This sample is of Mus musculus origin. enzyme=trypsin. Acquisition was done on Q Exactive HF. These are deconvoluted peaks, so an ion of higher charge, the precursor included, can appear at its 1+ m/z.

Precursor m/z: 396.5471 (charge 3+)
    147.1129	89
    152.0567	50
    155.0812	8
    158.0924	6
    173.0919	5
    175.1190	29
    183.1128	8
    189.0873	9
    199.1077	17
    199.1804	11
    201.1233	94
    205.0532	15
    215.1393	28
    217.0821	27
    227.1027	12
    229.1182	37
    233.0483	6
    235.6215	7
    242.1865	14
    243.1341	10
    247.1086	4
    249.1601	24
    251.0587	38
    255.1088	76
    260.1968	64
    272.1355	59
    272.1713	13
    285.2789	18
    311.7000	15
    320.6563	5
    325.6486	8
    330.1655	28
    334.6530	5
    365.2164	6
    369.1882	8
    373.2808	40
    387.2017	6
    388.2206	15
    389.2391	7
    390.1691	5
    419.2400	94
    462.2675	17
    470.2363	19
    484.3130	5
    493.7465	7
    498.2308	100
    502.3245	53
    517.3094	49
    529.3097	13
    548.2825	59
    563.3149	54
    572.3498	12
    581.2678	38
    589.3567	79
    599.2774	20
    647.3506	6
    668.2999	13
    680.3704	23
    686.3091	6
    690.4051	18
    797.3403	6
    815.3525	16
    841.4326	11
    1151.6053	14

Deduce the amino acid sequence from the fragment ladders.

The precursor is at m/z 396.5471, its charge is 3+, and its neutral mass is 1186.619 Da.

Take water plus a proton (19.018) as the start and read the y series from the C-terminus:
y1 147.1129: +128.0951 = K
y2 260.1968: +113.0839 = L/I
y3 373.2808: +113.0840 = L/I
y4 502.3245: +129.0437 = E
y5 589.3567: +87.0322 = S
y6 690.4051: +101.0484 = T
Whole peptide (MH+) minus the last y ion: 497.22 = a gap of unknown composition

b series, read from the N-terminus, starting from a proton (1.007):
b2 272.1355: +271.1282 = possibly D + R
b3 369.1882: +97.0527 = P
b4 498.2308: +129.0426 = E
b5 599.2774: +101.0466 = T
b6 686.3091: +87.0317 = S
b7 815.3525: +129.0434 = E
Taking water and the last b ion from MH+ leaves 354.26 = a gap of unknown composition

So far the sequence reads {271.1282}PETSELLK, with masses in place of the unread parts. L = Leu or Ile.

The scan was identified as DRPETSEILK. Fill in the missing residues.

- DR: calculated 271.128, observed 271.1282
Its calculated mass is 1186.619 Da, and the precursor gives 1186.619.

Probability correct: 99%
Assigned peaks: [(498.2308, "b4"), (147.1129, "y1"), (589.3567, "y5"), (255.1088, "b2-NH3"), (260.1968, "y2"), (272.1355, "b2"), (502.3245, "y4"), (373.2808, "y3"), (581.2678, "b5-H2O"), (215.1393, "int. EI-CO"), (330.1655, "int. SEI"), (217.0821, "int. SE"), (599.2774, "b5"), (470.2363, "a4"), (690.4051, "y6"), (199.1077, "int. PE-CO"), (815.3525, "b7"), (242.1865, "y2-H2O"), (668.2999, "b6-H2O"), (227.1027, "int. PE"), (243.1341, "int. EI"), (189.0873, "int. TS"), (369.1882, "b3"), (797.3403, "b7-H2O"), (686.3091, "b6"), (334.6530, "b6-H2O++"), (484.3130, "y4-H2O")]